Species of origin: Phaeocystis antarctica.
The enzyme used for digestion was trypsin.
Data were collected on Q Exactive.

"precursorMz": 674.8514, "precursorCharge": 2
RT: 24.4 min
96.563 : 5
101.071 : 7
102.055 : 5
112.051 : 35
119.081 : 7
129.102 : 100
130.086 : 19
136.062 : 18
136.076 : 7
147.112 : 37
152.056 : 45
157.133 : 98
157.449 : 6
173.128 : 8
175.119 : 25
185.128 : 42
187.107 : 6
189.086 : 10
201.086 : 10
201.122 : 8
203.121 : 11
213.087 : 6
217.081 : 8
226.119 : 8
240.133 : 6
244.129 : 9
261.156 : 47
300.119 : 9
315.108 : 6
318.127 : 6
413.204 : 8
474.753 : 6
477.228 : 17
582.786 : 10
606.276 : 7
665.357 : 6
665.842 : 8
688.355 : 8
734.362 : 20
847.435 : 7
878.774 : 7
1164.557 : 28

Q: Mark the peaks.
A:
147.112 y1 +K
261.156 y2 +N
477.228 y4 +TD
606.276 y5 +E
734.362 y6 +K
847.435 y7 +L
474.753 y8 2+ +T
1164.557 y10 +SE
582.786 y10 2+
185.128 b2 +AL
129.102 y1-H2O
130.086 y1-NH3
244.129 y2-NH3
157.133 a2
665.842 precursor-H2O 2+
173.128 int LS-CO
189.086 int SE-CO
201.122 int LS
217.081 int SE
300.119 int SET-H2O
318.127 int SET
102.055 imm E

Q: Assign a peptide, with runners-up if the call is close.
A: ALSETLKETDNK - 99%

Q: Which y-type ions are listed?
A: y1, y2, y4, y5, y6, y7, y8 and y10.

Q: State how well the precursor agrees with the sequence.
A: The theoretical value, m/z 674.8514, yields a relative error of +0.1 ppm.

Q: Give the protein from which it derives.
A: Uncharacterized protein (PANT1444_LOCUS3807, A0A7S0HD95), residues 176 to 187.

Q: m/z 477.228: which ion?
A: The peak at m/z 477.228 is the ion y4, which here means the last 4 residues (TDNK), charge 1+.